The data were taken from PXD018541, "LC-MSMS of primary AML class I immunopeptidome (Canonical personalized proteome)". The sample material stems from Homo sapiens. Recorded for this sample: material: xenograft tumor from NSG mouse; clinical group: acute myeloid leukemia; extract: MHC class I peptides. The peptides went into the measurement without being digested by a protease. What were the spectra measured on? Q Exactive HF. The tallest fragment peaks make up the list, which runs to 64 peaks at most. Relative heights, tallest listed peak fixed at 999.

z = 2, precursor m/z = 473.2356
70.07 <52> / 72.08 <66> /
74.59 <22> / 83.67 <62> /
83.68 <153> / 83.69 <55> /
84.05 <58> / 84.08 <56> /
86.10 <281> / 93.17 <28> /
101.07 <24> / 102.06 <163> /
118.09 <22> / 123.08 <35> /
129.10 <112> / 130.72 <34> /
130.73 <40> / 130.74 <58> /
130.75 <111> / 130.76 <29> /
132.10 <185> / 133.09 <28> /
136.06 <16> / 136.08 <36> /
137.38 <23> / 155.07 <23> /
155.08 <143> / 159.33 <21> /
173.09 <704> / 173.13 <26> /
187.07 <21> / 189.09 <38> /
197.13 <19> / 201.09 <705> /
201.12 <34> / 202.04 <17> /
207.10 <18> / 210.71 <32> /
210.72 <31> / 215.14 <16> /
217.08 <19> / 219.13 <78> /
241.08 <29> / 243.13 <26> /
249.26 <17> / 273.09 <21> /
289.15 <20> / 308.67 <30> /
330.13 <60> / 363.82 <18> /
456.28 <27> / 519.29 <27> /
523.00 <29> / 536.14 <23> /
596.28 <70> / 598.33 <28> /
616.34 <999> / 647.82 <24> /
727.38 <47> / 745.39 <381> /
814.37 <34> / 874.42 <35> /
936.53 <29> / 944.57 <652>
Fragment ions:
  132.10 y1+ +L
  219.13 y2+ +S
  519.29 y5+ +RGS
  616.34 y6+ +P
  308.67 y6++
  745.39 y7+ +E
  874.42 y8+ +E
  201.09 b2+ +AE
  330.13 b3+ +E
  814.37 b8+
  201.12 y2-H2O+
  598.33 y6-H2O+
  727.38 y7-H2O+
  173.09 a2+
  70.07 imm. P
  84.05 imm. E-H2O
  86.10 imm. L/I
  102.06 imm. E
Call: AEEPRGSSL, probability 99%
Molecular formula: C38H64N12O16; Theoretical neutral mass: 944.4563 Da; Explained intensity: 62%; Protein match: Genetic suppressor element 1 (GSE1, Q14687); Protein positions: 71-79; Protein's organism: Homo sapiens; Measured neutral mass: 944.457 Da; Order not shown by the fragments: R5-S7